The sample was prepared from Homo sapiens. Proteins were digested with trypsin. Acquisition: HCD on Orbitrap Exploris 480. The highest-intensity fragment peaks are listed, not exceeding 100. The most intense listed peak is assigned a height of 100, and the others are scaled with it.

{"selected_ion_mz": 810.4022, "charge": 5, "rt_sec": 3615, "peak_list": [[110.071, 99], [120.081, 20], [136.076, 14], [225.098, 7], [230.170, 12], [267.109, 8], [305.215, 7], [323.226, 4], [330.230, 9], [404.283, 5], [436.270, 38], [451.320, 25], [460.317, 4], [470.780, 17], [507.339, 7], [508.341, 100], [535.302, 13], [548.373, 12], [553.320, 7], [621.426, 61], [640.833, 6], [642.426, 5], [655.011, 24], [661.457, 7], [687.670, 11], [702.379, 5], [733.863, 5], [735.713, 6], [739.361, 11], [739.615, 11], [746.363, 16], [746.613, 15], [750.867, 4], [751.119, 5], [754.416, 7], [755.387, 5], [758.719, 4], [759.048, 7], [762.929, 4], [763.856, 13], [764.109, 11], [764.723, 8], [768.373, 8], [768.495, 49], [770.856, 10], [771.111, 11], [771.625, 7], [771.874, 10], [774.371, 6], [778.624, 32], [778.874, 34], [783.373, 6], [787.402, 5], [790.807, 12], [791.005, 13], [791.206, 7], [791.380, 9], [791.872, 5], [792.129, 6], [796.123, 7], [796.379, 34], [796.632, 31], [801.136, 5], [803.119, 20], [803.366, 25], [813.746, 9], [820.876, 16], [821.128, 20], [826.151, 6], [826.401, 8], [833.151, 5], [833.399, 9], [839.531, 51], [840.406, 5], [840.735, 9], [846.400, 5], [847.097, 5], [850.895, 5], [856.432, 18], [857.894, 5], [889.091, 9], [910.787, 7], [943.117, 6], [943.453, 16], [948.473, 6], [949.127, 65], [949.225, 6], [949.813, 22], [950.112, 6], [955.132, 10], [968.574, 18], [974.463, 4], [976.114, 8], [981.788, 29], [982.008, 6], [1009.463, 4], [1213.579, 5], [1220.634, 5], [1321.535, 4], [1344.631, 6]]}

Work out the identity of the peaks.
451.320 is y1 | 508.341 is y2 | 621.426 is y3 | 768.495 is y4 | 839.531 is y5 | 968.574 is y6 | 553.320 is y7(2+) | 1213.579 is y18(2+) | 404.283 is b1 | 330.230 is b3(2+) | 436.270 is b5(2+) | 640.833 is b8(2+) | 733.863 is b10(2+) | 687.670 is b15(3+) | 768.373 is b17(3+) | 846.400 is b19(3+) | 889.091 is b20(3+) | 943.453 is b21(3+) | 981.788 is b22(3+) | 642.426 is b3-NH3 | 470.780 is b6-H3PO4(2+) | 535.302 is b7-H3PO4(2+) | 762.929 is b11-H3PO4(2+) | 982.008 is b15-H3PO4(2+) | 790.807 is precursor-H3PO4(5+) | 267.109 is HE internal | 110.071 is imm(H) | 120.081 is imm(F) | 136.076 is imm(Y) | 305.215 is cleaved tag | 791.005 is precursor-H3PO4(5+) M+1 | 791.206 is precursor-H3PO4(5+) M+2

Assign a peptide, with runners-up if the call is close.
[TMTpro]-VVRPDS[Phospho]ELGERPPEDNQSFQYDHEAFLGK[TMTpro]
Estimated probability: 99%